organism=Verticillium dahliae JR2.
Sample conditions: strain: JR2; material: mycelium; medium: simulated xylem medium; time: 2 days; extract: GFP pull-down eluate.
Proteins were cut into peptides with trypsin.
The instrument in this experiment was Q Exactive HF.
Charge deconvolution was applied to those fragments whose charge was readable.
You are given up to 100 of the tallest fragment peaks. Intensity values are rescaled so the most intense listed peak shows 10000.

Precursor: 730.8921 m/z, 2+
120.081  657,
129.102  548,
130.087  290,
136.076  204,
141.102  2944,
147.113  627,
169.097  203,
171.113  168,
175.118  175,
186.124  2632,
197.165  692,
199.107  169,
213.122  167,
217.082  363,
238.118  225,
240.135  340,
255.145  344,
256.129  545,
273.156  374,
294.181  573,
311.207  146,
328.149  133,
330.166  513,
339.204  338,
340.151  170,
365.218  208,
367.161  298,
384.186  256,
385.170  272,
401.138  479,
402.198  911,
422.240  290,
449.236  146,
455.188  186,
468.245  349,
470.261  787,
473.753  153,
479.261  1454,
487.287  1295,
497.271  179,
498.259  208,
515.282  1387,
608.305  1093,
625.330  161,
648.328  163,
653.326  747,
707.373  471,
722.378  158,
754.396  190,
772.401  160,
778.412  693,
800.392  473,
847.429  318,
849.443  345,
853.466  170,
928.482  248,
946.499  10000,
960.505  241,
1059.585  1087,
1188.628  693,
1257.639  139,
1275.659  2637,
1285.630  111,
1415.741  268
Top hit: (+57.02)-KSEIPAAVEGGAFK
ID confidence: 0.90
Modifications: carbamidomethylation on the N-terminus
Share of listed intensity explained: 84%
Bonds covered: 13 of 13
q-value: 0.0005
Protein: 60S ribosomal protein L13 (BJF96_g9689, A0A2J8E699)
Measured neutral mass: 1459.770 Da
Fragment annotation: 120.081 = F immonium, 129.102 = y1-H2O, 130.087 = y1-NH3, 141.102 = PA-CO internal, 147.113 = y1, 169.097 = PA internal, 171.113 = AV internal, 186.124 = b1, 217.082 = SE internal, 240.135 = PAA internal, 255.145 = b2-H2O, 256.129 = b2-NH3, 273.156 = b2, 294.181 = y2, 330.166 = SEI internal, 339.204 = PAAV internal, 365.218 = y3, 384.186 = b3-H2O, 385.170 = b3-NH3, 402.198 = b3, 422.240 = y4, 468.245 = PAAVE internal, 473.753 = y10++, 479.261 = y5, 487.287 = a4, 497.271 = b4-H2O, 498.259 = b4-NH3, 515.282 = b4, 608.305 = y6, 707.373 = y7, 722.378 = precursor-NH3++, 778.412 = y8, 849.443 = y9, 928.482 = y10-H2O, 946.499 = y10, 1059.585 = y11, 1188.628 = y12, 1257.639 = y13-H2O, 1275.659 = y13